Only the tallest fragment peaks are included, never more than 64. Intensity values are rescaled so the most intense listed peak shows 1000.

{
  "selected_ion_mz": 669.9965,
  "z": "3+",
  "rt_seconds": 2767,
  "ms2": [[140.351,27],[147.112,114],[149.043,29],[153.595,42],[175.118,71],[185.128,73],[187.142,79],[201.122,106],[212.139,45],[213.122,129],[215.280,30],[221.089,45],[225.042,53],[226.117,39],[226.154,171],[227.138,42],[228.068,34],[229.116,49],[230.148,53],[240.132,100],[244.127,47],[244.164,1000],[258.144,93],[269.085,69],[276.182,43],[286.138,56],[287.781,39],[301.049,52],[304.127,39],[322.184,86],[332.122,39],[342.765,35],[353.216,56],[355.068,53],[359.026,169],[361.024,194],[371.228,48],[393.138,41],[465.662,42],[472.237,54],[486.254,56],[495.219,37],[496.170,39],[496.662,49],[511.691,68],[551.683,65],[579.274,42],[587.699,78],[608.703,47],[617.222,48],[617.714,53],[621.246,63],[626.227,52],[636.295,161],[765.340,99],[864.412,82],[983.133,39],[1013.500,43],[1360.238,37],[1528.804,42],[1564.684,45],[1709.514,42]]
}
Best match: [Carbamidomethyl]-VTIDKDNSTIVEGYGDPK
Reliability: fair, 75%
Alternative assignments: none of these, speculative, 25%
Annotation: 147.112 is y1 | 201.122 is internal ID-CO | 221.089 is internal GY | 226.154 is y2-H2O | 227.138 is y2-NH3 | 229.116 is internal ID | 230.148 is a2 | 240.132 is b2-H2O | 244.127 is internal DK | 244.164 is y2 | 258.144 is b2 | 286.138 is internal VEG | 353.216 is b3-H2O | 371.228 is b3 | 393.138 is internal GYGD | 472.237 is internal IDKD | 486.254 is b4 | 579.274 is y5 | 636.295 is y6 | 765.340 is y7 | 864.412 is y8

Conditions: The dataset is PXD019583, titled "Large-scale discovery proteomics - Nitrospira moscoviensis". Origin (species): Nitrospira moscoviensis. Conditions of this sample: run type: fraction series; strain: M-1; genome: NZ_CP011801.1; material: cells; medium: NOB mineral salts medium with nitrite; setting: membrane bioreactor, steady state; extract: soluble protein fraction, high pH reversed-phase fractionated; fraction: high pH fraction 2. Protease for the digest: trypsin. MS instrument: Q Exactive.